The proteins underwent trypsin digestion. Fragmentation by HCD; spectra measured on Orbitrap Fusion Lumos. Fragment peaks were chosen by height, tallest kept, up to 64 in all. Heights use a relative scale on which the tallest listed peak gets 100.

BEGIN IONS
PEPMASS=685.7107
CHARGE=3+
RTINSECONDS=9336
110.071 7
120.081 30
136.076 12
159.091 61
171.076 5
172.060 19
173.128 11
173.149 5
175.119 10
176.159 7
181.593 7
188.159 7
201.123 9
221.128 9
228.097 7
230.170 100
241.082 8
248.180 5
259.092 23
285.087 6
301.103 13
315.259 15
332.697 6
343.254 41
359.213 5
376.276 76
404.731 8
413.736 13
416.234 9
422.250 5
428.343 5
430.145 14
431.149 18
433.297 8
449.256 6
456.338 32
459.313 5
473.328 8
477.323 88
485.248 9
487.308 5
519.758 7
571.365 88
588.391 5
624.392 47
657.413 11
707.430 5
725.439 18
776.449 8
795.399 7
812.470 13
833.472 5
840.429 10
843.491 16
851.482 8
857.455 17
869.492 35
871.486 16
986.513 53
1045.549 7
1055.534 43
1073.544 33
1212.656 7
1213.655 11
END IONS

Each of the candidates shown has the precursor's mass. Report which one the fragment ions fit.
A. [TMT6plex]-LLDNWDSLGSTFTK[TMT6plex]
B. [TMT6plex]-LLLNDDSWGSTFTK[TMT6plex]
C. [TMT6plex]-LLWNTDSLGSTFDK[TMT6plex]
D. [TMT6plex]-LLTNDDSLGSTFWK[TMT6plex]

A, sequence [TMT6plex]-LLDNWDSLGSTFTK[TMT6plex]. b and y ions matched: 12 for A, 8 for B, 4 for C and 4 for D.

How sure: secure, 99%
Ions assigned: 376.28 -> y1+; 477.32 -> y2+; 624.39 -> y3+; 725.44 -> y4+; 812.47 -> y5+; 869.49 -> y6+; 343.25 -> b1+; 456.34 -> b2+; 571.37 -> b3+; 871.49 -> b5+; 986.51 -> b6+; 1073.54 -> b7+; 459.31 -> y2-H2O+; 707.43 -> y4-H2O+; 851.48 -> y6-H2O+; 1055.53 -> b7-H2O+; 315.26 -> a1+; 428.34 -> a2+; 843.49 -> a5+; 1045.55 -> a7+; 173.13 -> internal-SL-CO; 201.12 -> internal-SL; 120.08 -> F immonium; 159.09 -> W immonium; 230.17 -> cleaved tag